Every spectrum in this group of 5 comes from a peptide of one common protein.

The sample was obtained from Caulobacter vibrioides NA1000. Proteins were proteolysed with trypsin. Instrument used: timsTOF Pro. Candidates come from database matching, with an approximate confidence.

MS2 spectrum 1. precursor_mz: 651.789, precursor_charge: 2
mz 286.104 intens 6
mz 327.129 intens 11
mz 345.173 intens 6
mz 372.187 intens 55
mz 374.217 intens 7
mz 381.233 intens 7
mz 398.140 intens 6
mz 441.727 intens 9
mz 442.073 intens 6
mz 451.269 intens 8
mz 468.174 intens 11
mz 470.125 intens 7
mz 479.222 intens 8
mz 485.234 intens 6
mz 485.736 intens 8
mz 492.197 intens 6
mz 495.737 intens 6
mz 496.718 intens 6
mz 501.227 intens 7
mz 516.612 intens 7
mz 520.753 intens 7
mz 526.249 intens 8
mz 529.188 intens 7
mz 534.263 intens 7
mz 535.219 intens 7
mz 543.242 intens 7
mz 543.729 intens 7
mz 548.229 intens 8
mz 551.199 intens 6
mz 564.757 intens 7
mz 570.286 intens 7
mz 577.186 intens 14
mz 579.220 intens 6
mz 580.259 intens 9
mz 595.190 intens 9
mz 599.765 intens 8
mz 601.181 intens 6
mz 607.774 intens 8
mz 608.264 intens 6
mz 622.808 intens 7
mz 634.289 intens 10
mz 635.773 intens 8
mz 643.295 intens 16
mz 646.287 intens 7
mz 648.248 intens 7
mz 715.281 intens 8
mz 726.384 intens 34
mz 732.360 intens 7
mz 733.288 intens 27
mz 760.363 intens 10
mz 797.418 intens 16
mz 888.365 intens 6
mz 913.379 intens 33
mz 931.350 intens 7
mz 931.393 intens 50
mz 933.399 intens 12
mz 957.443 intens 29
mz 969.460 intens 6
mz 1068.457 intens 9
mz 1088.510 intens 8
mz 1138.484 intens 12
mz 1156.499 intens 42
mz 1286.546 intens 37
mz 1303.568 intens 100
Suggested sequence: EDTC[+57.0215]ARPTPGAGA
Chance of being right: 0.99
Fragment ions:
mz,ion
372.187,y5
479.222,y10++
520.753,y11-H2O++
543.242,b10++
570.286,y7
577.186,b5
715.281,b6-H2O
726.384,y8
733.288,b6
797.418,y9
913.379,b8-H2O
931.393,b8
957.443,y10
1068.457,b10-NH3
1138.484,b11-H2O
1156.499,b11

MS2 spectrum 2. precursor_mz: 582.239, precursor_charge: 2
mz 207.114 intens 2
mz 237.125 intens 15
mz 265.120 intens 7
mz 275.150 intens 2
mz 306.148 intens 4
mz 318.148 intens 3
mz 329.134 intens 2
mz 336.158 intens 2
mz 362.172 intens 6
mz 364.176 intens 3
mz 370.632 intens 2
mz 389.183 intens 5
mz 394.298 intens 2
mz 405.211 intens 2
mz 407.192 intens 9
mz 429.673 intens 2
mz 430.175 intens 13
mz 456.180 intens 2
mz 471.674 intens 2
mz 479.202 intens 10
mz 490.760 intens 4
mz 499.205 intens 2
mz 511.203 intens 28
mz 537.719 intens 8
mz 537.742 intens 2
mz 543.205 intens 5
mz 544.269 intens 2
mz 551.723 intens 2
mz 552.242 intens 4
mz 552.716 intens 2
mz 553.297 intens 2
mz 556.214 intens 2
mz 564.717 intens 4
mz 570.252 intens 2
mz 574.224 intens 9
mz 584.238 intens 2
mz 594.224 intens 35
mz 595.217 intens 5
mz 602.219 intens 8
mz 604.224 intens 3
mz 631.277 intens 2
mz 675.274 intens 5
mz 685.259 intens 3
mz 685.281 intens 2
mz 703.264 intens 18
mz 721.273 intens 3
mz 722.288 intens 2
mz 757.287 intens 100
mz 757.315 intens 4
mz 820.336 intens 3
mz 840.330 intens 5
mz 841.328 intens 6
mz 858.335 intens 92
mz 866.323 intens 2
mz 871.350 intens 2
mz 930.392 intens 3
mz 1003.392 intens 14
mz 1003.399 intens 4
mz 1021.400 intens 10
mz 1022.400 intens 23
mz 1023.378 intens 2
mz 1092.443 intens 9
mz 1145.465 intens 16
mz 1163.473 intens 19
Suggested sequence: AAYTYDDAHH
Chance of being right: 0.99
Fragment ions:
mz,ion
237.125,internal-YT-CO
265.120,internal-YT
306.148,b3
364.176,y3
389.183,b4-H2O
407.192,b4
429.673,y7++
479.202,y4
511.203,y8++
537.719,y9-H2O++
543.205,internal-YTYD
552.242,b5-H2O
570.252,b5
594.224,y5
685.281,b6
757.287,y6
840.330,y7-H2O
858.335,y7
871.350,b8
1003.392,y8-H2O
1021.400,y8
1092.443,y9
1163.473,p

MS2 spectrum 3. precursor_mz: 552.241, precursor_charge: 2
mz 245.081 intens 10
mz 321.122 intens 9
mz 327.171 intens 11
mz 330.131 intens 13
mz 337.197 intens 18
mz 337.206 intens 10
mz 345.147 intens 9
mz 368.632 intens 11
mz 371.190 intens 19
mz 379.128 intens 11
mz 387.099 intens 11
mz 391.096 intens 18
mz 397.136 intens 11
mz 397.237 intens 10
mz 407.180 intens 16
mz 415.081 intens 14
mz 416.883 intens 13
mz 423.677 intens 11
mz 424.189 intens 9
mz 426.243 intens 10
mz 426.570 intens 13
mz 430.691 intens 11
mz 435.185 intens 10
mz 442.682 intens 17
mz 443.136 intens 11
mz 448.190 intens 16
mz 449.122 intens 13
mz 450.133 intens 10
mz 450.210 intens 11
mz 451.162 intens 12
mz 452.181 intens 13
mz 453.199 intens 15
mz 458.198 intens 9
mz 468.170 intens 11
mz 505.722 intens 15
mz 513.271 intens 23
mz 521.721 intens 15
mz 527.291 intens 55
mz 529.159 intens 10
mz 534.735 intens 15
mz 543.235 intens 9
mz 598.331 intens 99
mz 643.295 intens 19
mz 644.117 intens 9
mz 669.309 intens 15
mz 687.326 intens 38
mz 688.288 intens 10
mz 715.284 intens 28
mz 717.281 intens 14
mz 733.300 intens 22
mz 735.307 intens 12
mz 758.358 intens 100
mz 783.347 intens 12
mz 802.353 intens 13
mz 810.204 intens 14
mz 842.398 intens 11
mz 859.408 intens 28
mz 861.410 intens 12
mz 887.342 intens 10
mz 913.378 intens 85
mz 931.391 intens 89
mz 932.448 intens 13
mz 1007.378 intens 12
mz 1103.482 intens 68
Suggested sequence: EDTC[+57.0215]ARPTPG
Chance of being right: 0.99
Fragment ions:
mz,ion
245.081,b2
371.190,y4
426.243,internal-ARPT
505.722,b9-H2O++
527.291,y5
543.235,p-H2O++
598.331,y6
715.284,b6-H2O
733.300,b6
758.358,y7
859.408,y8
913.378,b8-H2O
931.391,b8
1103.482,p

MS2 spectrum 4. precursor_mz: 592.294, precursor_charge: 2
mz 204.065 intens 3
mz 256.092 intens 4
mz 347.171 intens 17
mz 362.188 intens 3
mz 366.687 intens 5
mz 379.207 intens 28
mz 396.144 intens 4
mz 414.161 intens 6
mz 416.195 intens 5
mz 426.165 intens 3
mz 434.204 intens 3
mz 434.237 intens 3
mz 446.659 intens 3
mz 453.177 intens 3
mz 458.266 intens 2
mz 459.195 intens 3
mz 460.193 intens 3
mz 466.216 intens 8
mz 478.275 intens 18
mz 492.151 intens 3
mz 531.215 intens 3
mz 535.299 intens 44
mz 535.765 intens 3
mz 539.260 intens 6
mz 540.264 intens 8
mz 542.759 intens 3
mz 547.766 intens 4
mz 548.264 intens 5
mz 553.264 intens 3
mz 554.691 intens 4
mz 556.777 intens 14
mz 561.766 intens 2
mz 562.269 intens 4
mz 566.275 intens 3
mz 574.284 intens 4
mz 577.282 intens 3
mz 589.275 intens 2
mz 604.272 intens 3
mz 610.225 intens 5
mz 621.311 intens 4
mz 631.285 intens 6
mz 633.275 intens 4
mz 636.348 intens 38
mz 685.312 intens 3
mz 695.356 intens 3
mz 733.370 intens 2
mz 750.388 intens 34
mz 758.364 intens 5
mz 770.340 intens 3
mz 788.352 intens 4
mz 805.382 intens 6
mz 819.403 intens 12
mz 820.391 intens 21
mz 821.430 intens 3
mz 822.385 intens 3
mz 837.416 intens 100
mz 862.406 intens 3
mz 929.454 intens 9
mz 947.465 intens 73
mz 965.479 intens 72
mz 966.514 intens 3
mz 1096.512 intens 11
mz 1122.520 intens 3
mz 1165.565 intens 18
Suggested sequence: AFQSNTGVGFR
Chance of being right: 0.99
Fragment ions:
mz,ion
347.171,b3
366.687,y7-H2O++
379.207,y3
416.195,b4-H2O
434.204,b4
478.275,y4
531.215,b5-NH3
535.299,y5
547.766,y10-H2O++
548.264,y10-NH3++
556.777,y10++
631.285,b6-H2O
636.348,y6
733.370,y7-NH3
750.388,y7
788.352,b8-NH3
805.382,b8
819.403,y8-H2O
820.391,y8-NH3
837.416,y8
862.406,b9
947.465,y9-H2O
965.479,y9

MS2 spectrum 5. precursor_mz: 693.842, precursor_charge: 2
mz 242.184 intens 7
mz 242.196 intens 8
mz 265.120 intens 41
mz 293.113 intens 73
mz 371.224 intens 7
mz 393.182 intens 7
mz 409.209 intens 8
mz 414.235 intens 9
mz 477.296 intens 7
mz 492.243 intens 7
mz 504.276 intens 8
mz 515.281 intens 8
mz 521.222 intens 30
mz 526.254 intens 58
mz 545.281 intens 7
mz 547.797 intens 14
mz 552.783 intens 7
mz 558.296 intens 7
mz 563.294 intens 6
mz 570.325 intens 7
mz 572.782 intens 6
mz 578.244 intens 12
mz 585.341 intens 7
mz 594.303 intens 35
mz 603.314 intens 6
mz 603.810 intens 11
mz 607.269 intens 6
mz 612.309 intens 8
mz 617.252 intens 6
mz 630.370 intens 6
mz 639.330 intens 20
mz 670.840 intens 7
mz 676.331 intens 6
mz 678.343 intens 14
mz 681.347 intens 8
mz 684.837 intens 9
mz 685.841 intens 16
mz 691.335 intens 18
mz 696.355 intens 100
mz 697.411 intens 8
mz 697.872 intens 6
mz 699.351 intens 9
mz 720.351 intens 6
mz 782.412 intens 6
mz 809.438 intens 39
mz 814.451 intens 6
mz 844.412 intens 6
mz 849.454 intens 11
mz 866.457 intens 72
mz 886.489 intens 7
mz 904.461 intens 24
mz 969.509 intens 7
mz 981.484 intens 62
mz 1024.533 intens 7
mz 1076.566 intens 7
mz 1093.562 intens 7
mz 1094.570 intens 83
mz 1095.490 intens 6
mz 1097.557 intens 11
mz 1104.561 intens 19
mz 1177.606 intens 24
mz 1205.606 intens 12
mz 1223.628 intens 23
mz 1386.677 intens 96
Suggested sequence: YELDGLGLKDTY
Chance of being right: 0.99
Fragment ions:
mz,ion
242.184,internal-LK
265.120,a2
293.113,b2
414.235,internal-GLKD
521.222,b4
526.254,y4
547.797,y10++
552.783,b10++
578.244,b5
594.303,b11-H2O++
603.314,b11++
603.810,y11-NH3++
612.309,y11++
639.330,y5
678.343,y6-H2O
684.837,p-H2O++
691.335,b6
696.355,y6
809.438,y7
866.457,y8
981.484,y9
1076.566,y10-H2O
1094.570,y10
1104.561,b10
1177.606,a11
1205.606,b11
1223.628,y11
1386.677,p

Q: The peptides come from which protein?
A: TonB-dependent receptor (CCNA_00210, A0A0H3C4Q2).

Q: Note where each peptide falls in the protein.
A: AFQSNTGVGFR (265-275), EDTCARPTPG (276-285), EDTCARPTPGAGA (276-288), AAYTYDDAHH (407-416), YELDGLGLKDTY (749-760).

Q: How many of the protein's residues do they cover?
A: 46 of 803 residues; coverage 6%.